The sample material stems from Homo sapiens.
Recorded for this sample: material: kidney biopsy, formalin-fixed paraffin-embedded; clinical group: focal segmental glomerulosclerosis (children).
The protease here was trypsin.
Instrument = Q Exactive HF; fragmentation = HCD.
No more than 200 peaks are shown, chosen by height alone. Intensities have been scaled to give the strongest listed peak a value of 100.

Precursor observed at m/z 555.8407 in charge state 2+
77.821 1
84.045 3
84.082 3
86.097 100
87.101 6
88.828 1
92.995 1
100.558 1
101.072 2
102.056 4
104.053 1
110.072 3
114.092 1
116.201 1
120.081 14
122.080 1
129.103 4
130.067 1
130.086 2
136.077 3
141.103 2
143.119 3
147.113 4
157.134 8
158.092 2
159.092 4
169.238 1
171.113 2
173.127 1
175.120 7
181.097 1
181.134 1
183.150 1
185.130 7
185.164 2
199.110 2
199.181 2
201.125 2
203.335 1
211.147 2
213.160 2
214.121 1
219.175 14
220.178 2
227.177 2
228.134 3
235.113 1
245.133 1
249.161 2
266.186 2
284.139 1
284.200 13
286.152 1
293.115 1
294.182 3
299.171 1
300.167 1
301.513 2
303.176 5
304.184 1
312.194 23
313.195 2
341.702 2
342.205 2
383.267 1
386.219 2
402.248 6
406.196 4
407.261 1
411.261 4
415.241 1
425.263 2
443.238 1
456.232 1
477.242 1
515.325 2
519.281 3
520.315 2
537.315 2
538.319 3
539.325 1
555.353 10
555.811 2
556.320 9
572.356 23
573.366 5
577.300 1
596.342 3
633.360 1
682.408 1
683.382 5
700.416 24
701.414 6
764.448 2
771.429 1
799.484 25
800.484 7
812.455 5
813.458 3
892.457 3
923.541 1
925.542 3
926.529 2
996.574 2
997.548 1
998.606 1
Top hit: (+27.99)-LGIVQGIVGAR
Confidence: very likely, 85%
Share of listed intensity explained: 60%
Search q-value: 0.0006
Protein's organism: Homo sapiens
Order taken from the database: L1-G2, G9-A10
Explained peaks:
mz,ion
84.045,immonium Q-17
86.097,immonium L/I
87.101,immonium L/I+i
101.072,immonium Q
114.092,a1
158.092,y1-17
171.113,a2
175.120,y1
181.097,b2-18
185.164,int(IV-28)
199.110,b2
213.160,int(IV)
228.134,int(VQ)
284.200,a3
286.152,y3-17
294.182,b3-18
299.171,int(QGI)
303.176,y3
312.194,b3
313.195,b3+i
383.267,a4
402.248,y4
411.261,b4
515.325,y5
572.356,y6
596.342,b6
683.382,y7-17
700.416,y7
701.414,y7+i
799.484,y8
800.484,y8+i